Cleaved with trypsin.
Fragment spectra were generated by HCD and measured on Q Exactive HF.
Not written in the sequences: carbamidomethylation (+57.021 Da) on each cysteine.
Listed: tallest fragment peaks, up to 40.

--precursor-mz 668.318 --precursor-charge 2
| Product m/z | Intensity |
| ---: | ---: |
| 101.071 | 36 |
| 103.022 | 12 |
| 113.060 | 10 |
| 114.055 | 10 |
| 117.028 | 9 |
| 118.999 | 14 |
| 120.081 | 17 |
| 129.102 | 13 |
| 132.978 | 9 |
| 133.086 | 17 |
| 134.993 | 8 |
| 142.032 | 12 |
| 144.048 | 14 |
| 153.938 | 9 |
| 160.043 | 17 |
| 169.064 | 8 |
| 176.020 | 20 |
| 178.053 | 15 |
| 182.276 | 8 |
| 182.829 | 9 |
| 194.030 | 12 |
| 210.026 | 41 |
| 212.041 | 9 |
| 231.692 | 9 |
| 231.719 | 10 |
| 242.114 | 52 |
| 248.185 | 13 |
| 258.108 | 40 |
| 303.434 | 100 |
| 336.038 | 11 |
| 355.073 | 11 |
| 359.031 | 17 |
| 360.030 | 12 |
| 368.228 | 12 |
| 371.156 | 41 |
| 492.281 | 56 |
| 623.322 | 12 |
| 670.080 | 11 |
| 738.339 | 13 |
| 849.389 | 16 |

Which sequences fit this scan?
(ac)-AQEVQDMPTFK
Chance of being right: 0.99

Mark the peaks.
immonium Q 101.071 | b1 114.055 | immonium F 120.081 | y1-H2O 129.102 | b2 242.114 | b3 371.156 | y4 492.281 | y5 623.322 | y7-NH3 849.389

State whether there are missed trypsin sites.
It has none.

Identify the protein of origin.
GTP-binding nuclear protein (Dvir\GJ16931, B4M768), residues 2 to 12.

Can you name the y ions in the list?
y4 and y5.